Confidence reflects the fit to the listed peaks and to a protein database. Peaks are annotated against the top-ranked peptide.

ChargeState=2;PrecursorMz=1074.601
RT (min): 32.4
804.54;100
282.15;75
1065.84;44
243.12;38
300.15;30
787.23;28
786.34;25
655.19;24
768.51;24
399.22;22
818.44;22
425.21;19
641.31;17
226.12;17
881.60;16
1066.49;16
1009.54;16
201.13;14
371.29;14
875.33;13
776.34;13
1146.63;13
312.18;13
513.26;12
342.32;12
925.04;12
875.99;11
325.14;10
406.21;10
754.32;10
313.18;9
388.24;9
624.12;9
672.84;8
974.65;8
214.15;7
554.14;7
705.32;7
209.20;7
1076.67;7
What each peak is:
| m/z | ion |
|---|---|
| 201.13 | b2 |
| 282.15 | b3-18 |
| 300.15 | b3 |
| 312.18 | y2 |
| 371.29 | a4 |
| 399.22 | b4 |
| 425.21 | y3 |
| 513.26 | b5 |
| 554.14 | y4 |
| 641.31 | b6 |
| 655.19 | y5 |
| 672.84 | y11(2+) |
| 754.32 | y12(2+) |
| 768.51 | y6 |
| 776.34 | a7 |
| 786.34 | b7-18 |
| 804.54 | b7 |
| 818.44 | y13(2+) |
| 881.60 | y7 |
| 925.04 | y15(2+) |
| 1009.54 | y8 |
| 1065.84 | prec-18(2+) |
| 1146.63 | y9 |
Proposed peptide: VTVVNKYPTHQIITELHR (confident)
Formula: C97H158N28O27
Monoisotopic mass: 2147.1851 Da
Share of listed intensity explained: 72%
Cleavages seen: 14 of 17
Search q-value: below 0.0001
Precursor neutral mass: 2147.187 Da

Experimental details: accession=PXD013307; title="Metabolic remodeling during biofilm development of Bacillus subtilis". Sample organism: Bacillus subtilis subsp. subtilis NCIB 3610 = ATCC 6051 = DSM 10. Sample conditions: strain: NCIB 3610; material: pellicle biofilm cells; time: 28 h. The proteins had been digested by trypsin. The fragments were produced by HCD. Fragments were measured at unit resolution, so match them within 0.5 m/z.